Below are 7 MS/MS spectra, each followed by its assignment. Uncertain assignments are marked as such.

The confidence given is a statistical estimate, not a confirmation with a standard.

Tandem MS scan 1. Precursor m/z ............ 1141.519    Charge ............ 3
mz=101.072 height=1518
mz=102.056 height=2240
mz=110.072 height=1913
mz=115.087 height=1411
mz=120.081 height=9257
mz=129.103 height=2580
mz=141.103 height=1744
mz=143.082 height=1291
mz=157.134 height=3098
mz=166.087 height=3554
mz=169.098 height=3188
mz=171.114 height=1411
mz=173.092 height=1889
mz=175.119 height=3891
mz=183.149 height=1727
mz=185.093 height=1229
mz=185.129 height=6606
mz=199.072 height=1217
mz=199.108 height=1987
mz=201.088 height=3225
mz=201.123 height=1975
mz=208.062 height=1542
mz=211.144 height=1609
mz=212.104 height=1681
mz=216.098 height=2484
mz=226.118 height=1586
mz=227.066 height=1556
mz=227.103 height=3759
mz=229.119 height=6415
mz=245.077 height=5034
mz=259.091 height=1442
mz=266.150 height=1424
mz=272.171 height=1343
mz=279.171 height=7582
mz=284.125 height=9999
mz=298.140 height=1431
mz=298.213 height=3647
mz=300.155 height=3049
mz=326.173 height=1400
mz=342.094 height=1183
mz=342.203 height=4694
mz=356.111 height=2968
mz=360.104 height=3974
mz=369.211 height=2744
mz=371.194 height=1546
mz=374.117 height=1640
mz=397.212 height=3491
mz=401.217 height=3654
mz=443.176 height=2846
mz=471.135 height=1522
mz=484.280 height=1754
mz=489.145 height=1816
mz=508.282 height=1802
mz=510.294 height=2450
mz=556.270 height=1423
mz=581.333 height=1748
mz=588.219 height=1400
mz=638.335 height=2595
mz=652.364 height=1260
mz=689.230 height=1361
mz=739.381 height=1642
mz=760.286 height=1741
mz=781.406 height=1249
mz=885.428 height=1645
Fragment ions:
| m/z | ion |
|---|---|
| 101.072 | immonium Q |
| 102.056 | immonium E |
| 120.081 | immonium F |
| 157.134 | a_2 |
| 166.087 | y_1 |
| 185.129 | b_2 |
| 279.171 | y_2 |
| 284.125 | int(PAD) |
| 298.213 | b_3 |
| 300.155 | int(LAD) |
| 342.094 | int(DED-H2O) |
| 342.203 | int(DIL) |
| 360.104 | int(DED) |
| 371.194 | int(ALAD) |
| 397.212 | int(PADI) |
| 443.176 | int(EN[+0.9840]TP) |
| 484.280 | b_5 |
| 489.145 | int(EDED) |
| 510.294 | int(PADIL) |
| 581.333 | int(PADILA) |
| 885.428 | b_9 |
ID: LALADSENAEGEQTEN[+0.9840]TPADILAAEEDEDVIF selected as M+2
P(correct): 35%
Not ruled out: LALADSENAEGEQTENTPADILAAEEDEDVIF selected as M+3 (15%); LALADSENAEGEQ[+0.9840]TENTPADILAAEEDEDVIF selected as M+2 (5%)

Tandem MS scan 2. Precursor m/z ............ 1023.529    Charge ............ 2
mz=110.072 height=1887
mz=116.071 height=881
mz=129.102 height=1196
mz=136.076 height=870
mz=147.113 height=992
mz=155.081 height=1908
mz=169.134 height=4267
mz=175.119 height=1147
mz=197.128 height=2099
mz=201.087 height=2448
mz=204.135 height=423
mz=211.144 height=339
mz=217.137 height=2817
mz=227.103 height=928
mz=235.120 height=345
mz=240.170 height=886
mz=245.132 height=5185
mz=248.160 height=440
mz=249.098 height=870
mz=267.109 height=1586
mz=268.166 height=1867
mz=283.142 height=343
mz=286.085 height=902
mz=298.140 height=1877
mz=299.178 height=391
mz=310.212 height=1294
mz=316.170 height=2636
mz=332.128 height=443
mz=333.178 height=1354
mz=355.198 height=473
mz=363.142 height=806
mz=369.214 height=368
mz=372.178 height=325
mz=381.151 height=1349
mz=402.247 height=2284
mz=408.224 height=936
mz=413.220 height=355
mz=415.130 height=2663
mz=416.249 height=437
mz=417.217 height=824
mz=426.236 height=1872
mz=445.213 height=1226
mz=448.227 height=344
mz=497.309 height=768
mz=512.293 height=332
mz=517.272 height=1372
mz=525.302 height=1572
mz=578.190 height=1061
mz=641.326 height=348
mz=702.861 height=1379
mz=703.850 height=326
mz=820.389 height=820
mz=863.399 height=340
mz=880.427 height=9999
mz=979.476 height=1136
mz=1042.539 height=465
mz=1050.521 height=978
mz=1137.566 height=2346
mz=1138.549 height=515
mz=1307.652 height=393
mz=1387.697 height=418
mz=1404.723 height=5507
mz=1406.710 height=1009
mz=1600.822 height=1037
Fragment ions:
| m/z | ion |
|---|---|
| 110.072 | immonium H |
| 155.081 | int(PG) |
| 169.134 | int(PV-CO) |
| 175.119 | y_1 |
| 197.128 | int(PV) |
| 201.087 | int(AE) |
| 217.137 | a_2 |
| 227.103 | int(EP) |
| 235.120 | int(PH) |
| 245.132 | b_2 |
| 249.098 | int(HE-H2O) |
| 267.109 | int(HE) |
| 268.166 | int(PGI) |
| 298.140 | int(AEP) |
| 316.170 | b_3 |
| 332.128 | int(MAE) |
| 355.198 | int(PGIS) |
| 402.247 | y_3 |
| 417.217 | a_4 |
| 426.236 | int(PGISA) |
| 445.213 | b_4 |
| 517.272 | y_4 |
| 525.302 | int(PGISAV) |
| 641.326 | b_6 |
| 702.861 | y_13++ |
| 863.399 | y_7-NH3 |
| 880.427 | y_7 |
| 979.476 | y_8 |
| 1050.521 | y_9 |
| 1137.566 | y_10 |
| 1307.652 | y_12 |
| 1387.697 | y_13-NH3 |
| 1404.723 | y_13 |
| 1600.822 | y_15 |
ID: LMAEPVPGISAVPHEDNLR selected as M+1
P(correct): 99%
Modified residues: none
Chemical formula: C89H145N25O28S
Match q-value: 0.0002

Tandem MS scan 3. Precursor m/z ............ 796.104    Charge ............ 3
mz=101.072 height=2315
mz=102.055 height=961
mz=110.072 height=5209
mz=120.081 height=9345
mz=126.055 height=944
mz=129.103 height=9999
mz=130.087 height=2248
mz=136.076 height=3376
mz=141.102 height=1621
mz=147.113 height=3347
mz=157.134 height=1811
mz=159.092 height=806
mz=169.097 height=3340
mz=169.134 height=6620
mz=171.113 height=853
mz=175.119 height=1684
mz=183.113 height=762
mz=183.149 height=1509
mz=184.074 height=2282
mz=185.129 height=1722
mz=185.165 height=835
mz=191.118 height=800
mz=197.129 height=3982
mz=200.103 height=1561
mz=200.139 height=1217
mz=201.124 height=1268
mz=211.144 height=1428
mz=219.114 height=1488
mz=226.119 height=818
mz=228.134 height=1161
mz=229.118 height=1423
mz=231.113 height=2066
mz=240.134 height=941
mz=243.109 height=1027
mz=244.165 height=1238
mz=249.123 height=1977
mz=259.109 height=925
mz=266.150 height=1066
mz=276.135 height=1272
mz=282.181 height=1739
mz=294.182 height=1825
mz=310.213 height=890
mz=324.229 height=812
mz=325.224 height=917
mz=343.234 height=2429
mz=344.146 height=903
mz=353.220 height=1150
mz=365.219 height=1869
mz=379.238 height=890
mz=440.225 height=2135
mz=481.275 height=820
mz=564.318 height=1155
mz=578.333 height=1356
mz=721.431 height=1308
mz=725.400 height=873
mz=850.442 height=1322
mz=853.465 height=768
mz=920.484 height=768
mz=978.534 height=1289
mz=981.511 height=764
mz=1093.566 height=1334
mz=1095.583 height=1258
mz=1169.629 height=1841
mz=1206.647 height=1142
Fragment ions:
| m/z | ion |
|---|---|
| 101.072 | immonium Q |
| 120.081 | immonium F |
| 129.103 | y_1-H2O |
| 130.087 | y_1-NH3 |
| 147.113 | y_1 |
| 169.134 | a_2 |
| 183.113 | y_3++ |
| 197.129 | b_2 |
| 266.150 | int(PPA) |
| 282.181 | int(PAL) |
| 294.182 | b_3 |
| 353.220 | int(PALA) |
| 365.219 | b_4 |
| 481.275 | int(PALAQ) |
| 564.318 | y_5 |
| 578.333 | int(PPALAQ) |
| 850.442 | y_8 |
| 978.534 | y_9 |
| 1093.566 | y_10 |
| 1206.647 | y_11 |
ID: VPPALAQFQQVLDKNTAAQAFK selected as M+1
P(correct): 60%
Not ruled out: VPPALAQFQQ[+0.9840]VLDKNTAAQAFK (10%); VPPALAQFQ[+0.9840]QVLDKNTAAQAFK (10%); VPPALAQ[+0.9840]FQQVLDKNTAAQAFK (10%)

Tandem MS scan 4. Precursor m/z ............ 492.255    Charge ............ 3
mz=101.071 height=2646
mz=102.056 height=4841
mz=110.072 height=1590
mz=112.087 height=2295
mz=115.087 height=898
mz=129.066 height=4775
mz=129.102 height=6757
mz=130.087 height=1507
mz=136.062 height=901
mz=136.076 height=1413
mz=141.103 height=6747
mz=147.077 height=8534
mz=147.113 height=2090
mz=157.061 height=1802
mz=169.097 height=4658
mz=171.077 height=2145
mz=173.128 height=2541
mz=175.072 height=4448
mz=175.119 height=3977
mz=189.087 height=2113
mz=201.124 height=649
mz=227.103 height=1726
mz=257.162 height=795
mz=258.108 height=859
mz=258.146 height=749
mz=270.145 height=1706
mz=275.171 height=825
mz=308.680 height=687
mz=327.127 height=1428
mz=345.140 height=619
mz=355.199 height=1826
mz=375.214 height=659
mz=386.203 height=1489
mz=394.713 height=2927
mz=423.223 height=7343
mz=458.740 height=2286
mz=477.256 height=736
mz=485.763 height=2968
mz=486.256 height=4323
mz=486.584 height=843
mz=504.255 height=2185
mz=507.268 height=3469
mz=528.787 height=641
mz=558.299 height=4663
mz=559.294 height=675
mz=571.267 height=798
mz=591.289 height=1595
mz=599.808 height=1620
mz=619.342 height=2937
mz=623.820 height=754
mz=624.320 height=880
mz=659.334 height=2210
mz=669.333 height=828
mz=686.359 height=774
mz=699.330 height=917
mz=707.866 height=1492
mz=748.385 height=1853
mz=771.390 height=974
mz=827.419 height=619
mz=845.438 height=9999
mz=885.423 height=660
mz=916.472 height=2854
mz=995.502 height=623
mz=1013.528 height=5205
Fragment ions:
| m/z | ion |
|---|---|
| 101.071 | immonium Q |
| 102.056 | immonium E |
| 112.087 | immonium R-NH3 |
| 175.119 | y_1 |
| 258.108 | int(EAG) |
| 375.214 | b_3 |
| 386.203 | b_7-NH3++ |
| 394.713 | b_7++ |
| 458.740 | b_8++ |
| 485.763 | y_9++ |
| 486.256 | precursor-NH3+++ |
| 504.255 | b_4 |
| 507.268 | b_9++ |
| 558.299 | y_5 |
| 591.289 | b_11-NH3++ |
| 599.808 | b_11++ |
| 623.820 | y_11++ |
| 624.320 | y_11++ isotope |
| 659.334 | y_12++ |
| 669.333 | y_6-NH3 |
| 686.359 | y_6 |
| 771.390 | b_7-NH3 |
| 916.472 | b_8 |
| 1013.528 | b_9 |
ID: RAFEAGRQPANTR selected as M+1
P(correct): 90%
Modified residues: none
Chemical formula: C61H100N24O19

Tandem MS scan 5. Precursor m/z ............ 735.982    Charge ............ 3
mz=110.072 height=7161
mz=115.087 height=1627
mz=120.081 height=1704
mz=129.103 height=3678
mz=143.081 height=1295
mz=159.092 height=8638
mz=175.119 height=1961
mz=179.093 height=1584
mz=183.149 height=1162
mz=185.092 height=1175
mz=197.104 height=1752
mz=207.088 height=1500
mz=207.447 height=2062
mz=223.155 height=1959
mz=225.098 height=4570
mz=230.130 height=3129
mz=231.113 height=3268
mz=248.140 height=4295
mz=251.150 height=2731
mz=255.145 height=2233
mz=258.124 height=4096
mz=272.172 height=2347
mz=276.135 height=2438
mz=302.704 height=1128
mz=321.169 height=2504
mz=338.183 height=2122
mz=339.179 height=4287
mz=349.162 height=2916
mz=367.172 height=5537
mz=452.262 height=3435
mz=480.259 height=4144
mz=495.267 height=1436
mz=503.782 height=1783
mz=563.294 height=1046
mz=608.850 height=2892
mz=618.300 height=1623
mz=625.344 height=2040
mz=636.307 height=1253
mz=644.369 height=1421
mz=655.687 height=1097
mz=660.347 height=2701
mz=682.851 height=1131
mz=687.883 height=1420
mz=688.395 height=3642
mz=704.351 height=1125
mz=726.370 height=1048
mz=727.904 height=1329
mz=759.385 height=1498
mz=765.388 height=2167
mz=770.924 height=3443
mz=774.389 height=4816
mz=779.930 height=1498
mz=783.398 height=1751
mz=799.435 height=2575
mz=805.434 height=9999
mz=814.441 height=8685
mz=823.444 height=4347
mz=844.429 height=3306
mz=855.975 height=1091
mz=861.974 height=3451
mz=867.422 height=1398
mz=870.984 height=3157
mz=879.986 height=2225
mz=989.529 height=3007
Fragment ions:
| m/z | ion |
|---|---|
| 120.081 | immonium F |
| 159.092 | immonium W |
| 175.119 | y_1 |
| 248.140 | a_2 |
| 255.145 | y_2-NH3 |
| 258.124 | b_2-H2O |
| 272.172 | y_2 |
| 276.135 | b_2 |
| 563.294 | y_5 |
| 660.347 | y_6 |
| 844.429 | y_8 |
ID: QFWPS[+79.9663]SRPQS[+79.9663]PSPSGFPR selected as M+1
P(correct): 20%
Not ruled out: QFWPSS[+79.9663]RPQS[+79.9663]PSPSGFPR selected as M+1 (15%)

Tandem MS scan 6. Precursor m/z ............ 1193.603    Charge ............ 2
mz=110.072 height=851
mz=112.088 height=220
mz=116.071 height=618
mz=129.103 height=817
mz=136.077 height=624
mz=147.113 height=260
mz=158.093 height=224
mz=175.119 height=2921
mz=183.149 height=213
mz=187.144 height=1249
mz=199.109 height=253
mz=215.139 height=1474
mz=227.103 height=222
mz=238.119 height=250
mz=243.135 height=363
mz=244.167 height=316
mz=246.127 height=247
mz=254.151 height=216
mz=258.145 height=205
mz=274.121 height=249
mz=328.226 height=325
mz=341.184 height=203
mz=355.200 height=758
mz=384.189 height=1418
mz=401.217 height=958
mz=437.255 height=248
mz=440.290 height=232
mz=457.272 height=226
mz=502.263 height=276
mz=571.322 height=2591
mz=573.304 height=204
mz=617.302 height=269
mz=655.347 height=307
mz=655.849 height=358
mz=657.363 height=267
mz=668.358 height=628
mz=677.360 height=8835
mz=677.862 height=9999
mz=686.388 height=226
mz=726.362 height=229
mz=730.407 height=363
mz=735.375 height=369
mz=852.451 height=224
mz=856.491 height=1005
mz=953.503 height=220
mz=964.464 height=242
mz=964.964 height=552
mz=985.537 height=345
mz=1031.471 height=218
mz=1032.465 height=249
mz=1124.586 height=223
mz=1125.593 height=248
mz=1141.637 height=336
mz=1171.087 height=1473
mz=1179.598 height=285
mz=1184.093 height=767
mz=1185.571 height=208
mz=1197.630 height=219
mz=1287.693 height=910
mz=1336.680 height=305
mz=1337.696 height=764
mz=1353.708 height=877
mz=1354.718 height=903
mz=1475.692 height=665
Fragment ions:
| m/z | ion |
|---|---|
| 112.088 | immonium R-NH3 |
| 158.093 | y_1-NH3 |
| 175.119 | y_1 |
| 187.144 | a_2 |
| 199.109 | int(TP) |
| 215.139 | b_2 |
| 227.103 | int(PE) |
| 243.135 | int(LE) |
| 246.127 | int(C[+57.0215]I-CO) |
| 274.121 | int(C[+57.0215]I) |
| 328.226 | b_3 |
| 384.189 | y_3-NH3 |
| 401.217 | y_3 |
| 457.272 | b_4 |
| 502.263 | y_4 |
| 571.322 | y_10++ |
| 573.304 | y_5 |
| 617.302 | b_5 |
| 668.358 | y_12-H2O++ |
| 677.360 | y_12++ |
| 677.862 | y_12++ isotope |
| 686.388 | y_6 |
| 726.362 | y_13-NH3++ |
| 856.491 | y_8 |
| 964.464 | y_17++ |
| 964.964 | y_17++ isotope |
| 985.537 | y_9 |
| 1031.471 | b_9 |
| 1124.586 | y_10-NH3 |
| 1125.593 | y_10-NH3 isotope |
| 1141.637 | y_10 |
| 1184.093 | precursor-NH3++ |
| 1336.680 | y_12-NH3 |
| 1353.708 | y_12 |
| 1354.718 | y_12 isotope |
ID: TLLEC[+57.0215]IGEDPDREGLLATPER selected as M+2
P(correct): 99%
Modified residues: carbamidomethylation on C5
Chemical formula: C100H166N28O37S
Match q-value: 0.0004

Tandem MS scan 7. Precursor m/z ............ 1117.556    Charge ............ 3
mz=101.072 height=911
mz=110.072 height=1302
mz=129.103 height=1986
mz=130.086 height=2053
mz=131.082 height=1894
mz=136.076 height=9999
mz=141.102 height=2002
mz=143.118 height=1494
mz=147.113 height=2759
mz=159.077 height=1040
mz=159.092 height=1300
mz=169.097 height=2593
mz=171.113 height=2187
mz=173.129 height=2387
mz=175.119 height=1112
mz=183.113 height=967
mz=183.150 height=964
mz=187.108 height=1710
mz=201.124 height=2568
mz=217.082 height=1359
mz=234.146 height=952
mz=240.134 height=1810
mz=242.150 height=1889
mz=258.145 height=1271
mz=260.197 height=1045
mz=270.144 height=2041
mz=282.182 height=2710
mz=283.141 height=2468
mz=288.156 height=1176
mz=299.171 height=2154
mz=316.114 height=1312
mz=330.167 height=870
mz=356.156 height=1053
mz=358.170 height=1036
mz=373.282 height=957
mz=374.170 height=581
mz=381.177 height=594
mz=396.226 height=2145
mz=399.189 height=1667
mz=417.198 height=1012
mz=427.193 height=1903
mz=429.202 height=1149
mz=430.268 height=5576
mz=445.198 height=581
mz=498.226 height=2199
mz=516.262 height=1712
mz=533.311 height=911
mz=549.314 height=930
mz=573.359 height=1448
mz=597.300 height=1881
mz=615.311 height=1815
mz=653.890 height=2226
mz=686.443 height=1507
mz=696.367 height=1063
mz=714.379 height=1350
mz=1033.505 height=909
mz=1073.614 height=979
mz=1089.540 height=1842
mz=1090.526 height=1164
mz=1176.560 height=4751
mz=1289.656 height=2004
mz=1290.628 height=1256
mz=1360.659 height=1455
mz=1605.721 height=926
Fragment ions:
| m/z | ion |
|---|---|
| 129.103 | y_1-H2O |
| 130.086 | y_1-NH3 |
| 147.113 | y_1 |
| 169.097 | b_2-H2O |
| 187.108 | b_2 |
| 240.134 | b_3-H2O |
| 242.150 | int(AAV) |
| 258.145 | b_3 |
| 260.197 | y_2 |
| 373.282 | y_3 |
| 573.359 | y_5 |
| 597.300 | b_8-H2O |
| 615.311 | b_8 |
| 686.443 | y_6 |
| 696.367 | b_9-H2O |
| 714.379 | b_9 |
| 1073.614 | y_11 |
ID: VSASGAAAVPASSSTISASASSNSNN[+0.9840]GGSSVIAELIK
P(correct): 60%
Not ruled out: VSASGAAAVPASSSTISASASSN[+0.9840]SNNGGSSVIAELIK (10%); VSASGAAAVPASSSTISASASSNSN[+0.9840]NGGSSVIAELIK (10%); VSASGAAAVPASSSTISASASSNSNNGGSSVIAELIK selected as M+1 (5%)

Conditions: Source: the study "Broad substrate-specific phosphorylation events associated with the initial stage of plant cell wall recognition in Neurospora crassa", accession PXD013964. The sample material stems from Neurospora crassa. Digest: trypsin. Note that the instrument was Q Exactive.